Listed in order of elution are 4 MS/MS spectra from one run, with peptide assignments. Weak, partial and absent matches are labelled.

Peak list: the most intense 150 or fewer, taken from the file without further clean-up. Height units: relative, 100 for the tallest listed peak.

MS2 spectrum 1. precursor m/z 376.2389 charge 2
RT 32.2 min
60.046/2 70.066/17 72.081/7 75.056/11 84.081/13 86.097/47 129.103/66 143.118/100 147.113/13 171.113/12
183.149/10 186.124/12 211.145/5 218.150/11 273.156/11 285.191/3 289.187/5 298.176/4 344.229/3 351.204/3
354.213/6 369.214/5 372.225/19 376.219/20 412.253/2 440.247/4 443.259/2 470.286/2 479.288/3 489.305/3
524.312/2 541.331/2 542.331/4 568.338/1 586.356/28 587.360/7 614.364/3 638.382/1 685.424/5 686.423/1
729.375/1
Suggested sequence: IPTPVPK
Estimated probability: 0.75
Lower-ranked matches: none
Observed mass: 750.463 Da
Interpreted peaks: 147.113: y1, 541.331: y5, 638.382: y6, 211.145: b2, 129.103: y1-H2O, 524.312: y5-NH3, 183.149: a2, 298.176: internal TPV, 70.066: Imm-P, 72.081: Imm-V, 84.081: Imm-K-NH3, 86.097: Imm-L/I

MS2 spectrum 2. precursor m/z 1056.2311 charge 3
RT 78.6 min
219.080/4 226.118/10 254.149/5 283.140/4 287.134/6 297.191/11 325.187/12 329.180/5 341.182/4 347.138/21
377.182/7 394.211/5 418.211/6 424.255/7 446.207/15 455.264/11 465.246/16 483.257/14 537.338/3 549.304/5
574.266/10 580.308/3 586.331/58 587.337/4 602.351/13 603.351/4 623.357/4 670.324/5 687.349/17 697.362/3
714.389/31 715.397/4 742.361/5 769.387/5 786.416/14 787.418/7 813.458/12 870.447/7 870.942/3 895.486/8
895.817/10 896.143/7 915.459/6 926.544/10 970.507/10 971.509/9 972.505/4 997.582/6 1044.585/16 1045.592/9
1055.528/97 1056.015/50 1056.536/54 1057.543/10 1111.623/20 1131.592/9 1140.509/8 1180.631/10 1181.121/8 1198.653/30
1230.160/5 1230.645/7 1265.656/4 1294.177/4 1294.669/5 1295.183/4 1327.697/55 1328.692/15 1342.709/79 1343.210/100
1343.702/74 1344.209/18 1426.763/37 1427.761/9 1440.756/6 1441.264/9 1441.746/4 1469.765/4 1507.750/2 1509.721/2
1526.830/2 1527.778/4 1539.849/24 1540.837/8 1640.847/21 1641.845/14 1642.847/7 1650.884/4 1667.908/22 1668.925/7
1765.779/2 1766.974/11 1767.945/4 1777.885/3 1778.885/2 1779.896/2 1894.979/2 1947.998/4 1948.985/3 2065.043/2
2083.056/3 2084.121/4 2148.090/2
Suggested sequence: ASAGPVPGAVVIAEGLHPSLPSPTGNSTPLGTSK
Estimated probability: 0.90
Lower-ranked matches: none
Modified residues: none | Chemical formula: C139H228N38O46 | Error: +1.4 ppm | Intensity explained: 34% | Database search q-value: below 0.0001 | Observed mass: 3165.671 Da | Order not fixed by the main ion series: A1-G4, P5-V6, V11-I12, A13-E14, G15-L16, P18-T28, P29-K34
Interpreted peaks: 602.351: y6, 1640.847: y17, 1777.885: y18, 1947.998: y20, 2148.090: y22, 1180.631: y24(2+), 1230.160: y25(2+), 1265.656: y26(2+), 1294.177: y27(2+), 1342.709: y28(2+), 1440.756: y30(2+), 287.134: b4, 483.257: b6, 580.308: b7, 1526.830: b17, 465.246: b6-H2O, 226.118: internal AGP, 254.149: internal GPV, 325.187: internal AGPV, 424.255: internal PGAVV, 537.338: internal PGAVVI, 603.351: y6 isotope, 1294.669: y27(2+) isotope, 1343.210: y28(2+) isotope, 1343.702: y28(2+) 2nd isotope, 1344.209: y28(2+) 3rd isotope, 1441.264: y30(2+) isotope, 1641.845: y17 isotope, 1642.847: y17 2nd isotope, 1778.885: y18 isotope, 1779.896: y18 2nd isotope, 1948.985: y20 isotope

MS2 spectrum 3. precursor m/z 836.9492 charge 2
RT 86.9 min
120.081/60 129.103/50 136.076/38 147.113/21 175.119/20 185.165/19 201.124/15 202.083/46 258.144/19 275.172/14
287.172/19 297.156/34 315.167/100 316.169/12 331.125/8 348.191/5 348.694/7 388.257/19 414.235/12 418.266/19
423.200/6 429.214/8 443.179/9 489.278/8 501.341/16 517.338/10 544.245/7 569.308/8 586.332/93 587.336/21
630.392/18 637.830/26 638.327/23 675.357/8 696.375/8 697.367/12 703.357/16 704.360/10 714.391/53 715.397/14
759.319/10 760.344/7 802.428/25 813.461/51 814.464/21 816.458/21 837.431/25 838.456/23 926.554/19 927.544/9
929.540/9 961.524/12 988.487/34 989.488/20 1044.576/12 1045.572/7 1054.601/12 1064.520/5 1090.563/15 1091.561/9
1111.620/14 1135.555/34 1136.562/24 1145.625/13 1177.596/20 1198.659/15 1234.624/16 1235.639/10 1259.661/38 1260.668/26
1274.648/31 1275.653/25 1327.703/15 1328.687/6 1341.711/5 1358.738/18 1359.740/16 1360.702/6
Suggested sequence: NSLVNTDLWEIIQK
Estimated probability: 0.99
Lower-ranked matches: none
Modified residues: none | Chemical formula: C75H121N19O24 | Error: +0.4 ppm | Intensity explained: 35% | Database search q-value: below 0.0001 | Observed mass: 1671.884 Da | Order not fixed by the main ion series: N1-S2, W9-E10
Interpreted peaks: 147.113: y1, 275.172: y2, 388.257: y3, 501.341: y4, 816.458: y6, 929.540: y7, 1044.576: y8, 1145.625: y9, 1259.661: y10, 1358.738: y11, 202.083: b2, 315.167: b3, 414.235: b4, 129.103: y1-H2O, 258.144: y2-NH3, 1341.711: y11-NH3, 297.156: b3-H2O, 287.172: a3, 331.125: internal NTD, 429.214: internal LWE, 544.245: internal DLWE, 316.169: b3 isotope, 1045.572: y8 isotope, 1260.668: y10 isotope, 1359.740: y11 isotope
Probably mixed in: AYLFAHVADFVPSEESDLVGTLK [z=3] - 348.191: b3, 418.266: y4, 517.338: y5, 703.357: b6, 802.428: b7, 961.524: y9, 988.487: b9, 1090.563: y10, 1135.555: b10, 1177.596: y11, 1234.624: b11, 1274.648: y12

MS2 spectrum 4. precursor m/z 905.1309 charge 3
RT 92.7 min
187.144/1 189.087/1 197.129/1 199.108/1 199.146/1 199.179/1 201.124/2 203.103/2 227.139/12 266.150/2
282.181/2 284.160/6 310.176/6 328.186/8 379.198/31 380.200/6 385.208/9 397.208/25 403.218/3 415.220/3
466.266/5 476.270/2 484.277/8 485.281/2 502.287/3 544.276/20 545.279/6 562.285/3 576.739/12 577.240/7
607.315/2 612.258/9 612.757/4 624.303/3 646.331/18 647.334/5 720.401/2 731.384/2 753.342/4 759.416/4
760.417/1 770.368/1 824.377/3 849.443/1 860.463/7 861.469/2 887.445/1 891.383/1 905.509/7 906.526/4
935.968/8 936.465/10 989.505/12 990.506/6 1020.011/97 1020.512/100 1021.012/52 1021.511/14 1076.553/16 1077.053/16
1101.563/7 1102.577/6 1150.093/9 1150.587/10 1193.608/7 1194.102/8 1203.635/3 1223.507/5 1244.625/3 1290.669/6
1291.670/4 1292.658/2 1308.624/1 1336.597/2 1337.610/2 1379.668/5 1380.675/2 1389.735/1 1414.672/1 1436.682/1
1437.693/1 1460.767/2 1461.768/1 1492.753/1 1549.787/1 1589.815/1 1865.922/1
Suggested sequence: [Acetyl]-ALTSFLPAPTQLSQDQLEAEERAR
Estimated probability: 0.90
Lower-ranked matches: none
Modified residues: acetylation on the N-terminus | Chemical formula: C117H189N33O41 | Error: -0.4 ppm | Intensity explained: 65% | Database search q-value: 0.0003 | Observed mass: 2712.371 Da | Order not fixed by the main ion series: A1-L2, P7-A8, T10-D15, Q16-E18, A19-E20, E21-R24
Interpreted peaks: 266.150: y4(2+), 731.384: y6, 1101.563: y9, 887.445: y15(2+), 935.968: y16(2+), 1020.011: y18(2+), 1076.553: y19(2+), 1150.093: y20(2+), 1193.608: y21(2+), 227.139: b2, 328.186: b3, 415.220: b4, 562.285: b5, 1414.672: y12-NH3, 310.176: b3-H2O, 397.208: b4-H2O, 544.276: b5-H2O, 199.146: a2, 189.087: internal TS, 199.108: internal PT, 201.124: internal LS, 282.181: internal LPA, 545.279: b5-H2O isotope, 936.465: y16(2+) isotope, 1020.512: y18(2+) isotope, 1021.012: y18(2+) 2nd isotope, 1021.511: y18(2+) 3rd isotope, 1077.053: y19(2+) isotope, 1150.587: y20(2+) isotope, 1194.102: y21(2+) isotope

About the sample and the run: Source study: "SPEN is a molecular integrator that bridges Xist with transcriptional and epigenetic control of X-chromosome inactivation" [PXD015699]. Sample species: Mus musculus. The sample: material: nuclear extract; extract: GFP-trap immunoprecipitate. Protein digestion was performed with trypsin. The fragmentation method was HCD, and the measurements were made on Q Exactive HF-X.